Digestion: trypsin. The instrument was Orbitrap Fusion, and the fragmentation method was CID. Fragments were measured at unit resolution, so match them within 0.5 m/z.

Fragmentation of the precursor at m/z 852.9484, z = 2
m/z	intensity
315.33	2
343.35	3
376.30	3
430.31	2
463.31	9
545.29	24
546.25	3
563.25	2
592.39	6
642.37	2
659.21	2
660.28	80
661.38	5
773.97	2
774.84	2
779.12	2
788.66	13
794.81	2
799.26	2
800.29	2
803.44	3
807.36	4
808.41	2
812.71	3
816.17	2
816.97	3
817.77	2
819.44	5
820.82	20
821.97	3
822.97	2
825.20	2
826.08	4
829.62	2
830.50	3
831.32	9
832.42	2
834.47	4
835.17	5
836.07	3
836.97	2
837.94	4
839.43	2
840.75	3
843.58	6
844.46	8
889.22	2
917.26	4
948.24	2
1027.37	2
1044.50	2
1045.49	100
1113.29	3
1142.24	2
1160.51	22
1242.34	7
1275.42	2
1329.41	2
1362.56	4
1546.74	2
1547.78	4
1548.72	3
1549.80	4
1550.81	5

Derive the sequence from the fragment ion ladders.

Converting the precursor at m/z 852.9484 (2+) to neutral mass gives 1703.882 Da.

In the y series, reading runs from the C-terminus and begins at water plus a proton (19.018):
y1 376.30: +357.28 = K(+229.16)
y2 463.31: +87.01 = S
y3 592.39: +129.08 = E
y5 788.66: +196.27 = tentatively P + V, order unknown
y7 1045.49: +256.83 = tentatively A + W, or C(+57.02) + P, or E + Q, or R + T, order unknown
y8 1160.51: +115.02 = D
y9 1275.42: +114.91 = D
y10 1362.56: +87.14 = S
Delta mass, final y ion to intact peptide (MH+): 342.33 = L/I with the terminal +229.16

The b series goes from the N-terminus, and its starting value is a proton (1.007):
b(n) 545.29: +544.28 = tentatively E + W, after taking off the terminal +229.16, order unknown
b(n) 660.28: +114.99 = D
b(n) 917.26: +256.98 = tentatively A + W, or C(+57.02) + P, or E + Q, or R + T, order unknown

These steps get as far as [TMT6plex]-LSDD[gap 256.98][gap 196.27]ESK[TMT6plex], leaving the gaps open. I and L are not distinguished.

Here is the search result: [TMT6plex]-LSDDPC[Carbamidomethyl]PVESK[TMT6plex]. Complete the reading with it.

PC[Carbamidomethyl] accounts for the 256.98 gap (calc. 257.083).
PV accounts for the 196.27 gap (calc. 196.121).
The whole peptide comes to 1703.881 Da, against 1703.882 measured.

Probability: 99%
Labelled peaks:
376.30  y1
463.31  y2
545.29  b3
546.25  b3 13C
592.39  y3
642.37  b4-H2O
660.28  b4
661.38  b4 13C
788.66  y5
917.26  b6
1045.49  y7
1160.51  y8
1275.42  y9
1362.56  y10